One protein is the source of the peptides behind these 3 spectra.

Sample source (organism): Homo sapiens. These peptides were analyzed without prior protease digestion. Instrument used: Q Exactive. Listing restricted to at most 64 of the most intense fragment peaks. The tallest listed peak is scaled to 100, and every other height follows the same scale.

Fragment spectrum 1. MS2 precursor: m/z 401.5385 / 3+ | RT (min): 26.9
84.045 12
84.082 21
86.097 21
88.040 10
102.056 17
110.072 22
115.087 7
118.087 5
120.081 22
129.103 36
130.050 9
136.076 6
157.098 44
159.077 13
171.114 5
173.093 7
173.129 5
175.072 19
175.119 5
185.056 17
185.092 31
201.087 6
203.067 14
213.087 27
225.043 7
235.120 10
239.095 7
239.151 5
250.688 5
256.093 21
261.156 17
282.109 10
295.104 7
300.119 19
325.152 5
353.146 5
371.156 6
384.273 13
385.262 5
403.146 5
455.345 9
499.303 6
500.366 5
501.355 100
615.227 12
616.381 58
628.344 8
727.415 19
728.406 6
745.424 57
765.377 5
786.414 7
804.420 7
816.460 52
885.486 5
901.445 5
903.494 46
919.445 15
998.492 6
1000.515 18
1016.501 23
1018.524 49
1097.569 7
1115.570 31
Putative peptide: SPDSAEDVRKV - 99%
Peak assignments: immonium E-H2O (84.045), immonium K-NH3 (84.082), immonium D (88.040), immonium E (102.056), y1 (118.087), a2 (157.098), internal SA (159.077), internal AE-CO (173.093), internal DS-CO (175.072), internal DS-H2O (185.056), b2 (185.092), internal AE (201.087), internal DS (203.067), internal PD (213.087), b3-H2O (282.109), b3 (300.119), internal PDSA (371.156), y3-H2O (384.273), y3-NH3 (385.262), internal DSAE (403.146), internal DVRK (499.303), y4 (501.355), internal PDSAED (615.227), y5 (616.381), y6-H2O (727.415), y6-NH3 (728.406), y6 (745.424), y7 (816.460), y8-H2O (885.486), y8 (903.494), y9-H2O (1000.515), y9 (1018.524), y10-H2O (1097.569), y10 (1115.570)

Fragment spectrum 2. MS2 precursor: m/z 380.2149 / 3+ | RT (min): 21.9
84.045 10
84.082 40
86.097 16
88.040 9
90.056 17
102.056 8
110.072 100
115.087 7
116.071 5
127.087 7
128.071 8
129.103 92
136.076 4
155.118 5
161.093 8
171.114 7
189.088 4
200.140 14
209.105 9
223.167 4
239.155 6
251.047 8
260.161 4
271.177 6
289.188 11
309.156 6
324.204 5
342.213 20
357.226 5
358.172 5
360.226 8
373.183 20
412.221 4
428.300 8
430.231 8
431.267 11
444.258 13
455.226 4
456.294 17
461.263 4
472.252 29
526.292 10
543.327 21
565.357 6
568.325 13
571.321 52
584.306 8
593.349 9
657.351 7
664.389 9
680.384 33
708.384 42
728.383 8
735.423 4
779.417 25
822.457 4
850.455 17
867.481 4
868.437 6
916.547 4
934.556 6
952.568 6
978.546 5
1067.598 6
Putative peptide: DTRVVHAAKAA - 99%
Peak assignments: immonium K-NH3 (84.082), a1 (88.040), y1 (90.056), immonium H (110.072), y2 (161.093), a2 (189.088), internal AK (200.140), internal HA (209.105), y3-H2O (271.177), y3 (289.188), y4-H2O (342.213), internal TRV (357.226), y4 (360.226), b3 (373.183), y5 (431.267), a4 (444.258), b4-NH3 (455.226), internal TRVV (456.294), b4 (472.252), a5 (543.327), y6 (568.325), b5 (571.321), a6 (680.384), b6 (708.384), b7 (779.417), a8 (822.457), b8 (850.455), b9 (978.546)

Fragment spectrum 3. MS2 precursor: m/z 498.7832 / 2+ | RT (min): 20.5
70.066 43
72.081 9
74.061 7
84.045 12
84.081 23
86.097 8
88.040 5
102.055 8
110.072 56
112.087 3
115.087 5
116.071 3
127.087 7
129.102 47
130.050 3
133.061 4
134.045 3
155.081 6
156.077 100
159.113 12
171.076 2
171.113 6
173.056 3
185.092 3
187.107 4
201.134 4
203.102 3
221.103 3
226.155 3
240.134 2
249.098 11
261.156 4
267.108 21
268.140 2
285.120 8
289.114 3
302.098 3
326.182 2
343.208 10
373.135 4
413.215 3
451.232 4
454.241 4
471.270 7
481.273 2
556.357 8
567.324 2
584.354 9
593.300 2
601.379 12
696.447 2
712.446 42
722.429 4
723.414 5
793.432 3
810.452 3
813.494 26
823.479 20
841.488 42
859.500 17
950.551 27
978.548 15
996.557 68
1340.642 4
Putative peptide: SVRQLKEH - 99%
Peak assignments: immonium V (72.081), immonium E-H2O (84.045), immonium K-NH3 (84.081), immonium L/I (86.097), immonium E (102.055), immonium H (110.072), immonium R-NH3 (112.087), y1 (156.077), a2 (159.113), b2 (187.107), y2-H2O (267.108), y2 (285.120), b3-NH3 (326.182), b3 (343.208), y3 (413.215), b4-NH3 (454.241), b4 (471.270), a5 (556.357), b5-NH3 (567.324), b5 (584.354), b6 (712.446), y6-NH3 (793.432), y6 (810.452), a7 (813.494), b7-H2O (823.479), b7 (841.488), prec (996.557)

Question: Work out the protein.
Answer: Alpha-2-HS-glycoprotein (AHSG, P02765).

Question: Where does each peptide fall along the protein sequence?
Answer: SVRQLKEH (101-108), SPDSAEDVRKV (135-145), DTRVVHAAKAA (157-167).

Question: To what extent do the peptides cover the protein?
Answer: Residues covered: 30; residues in the protein: 367; coverage: 8%.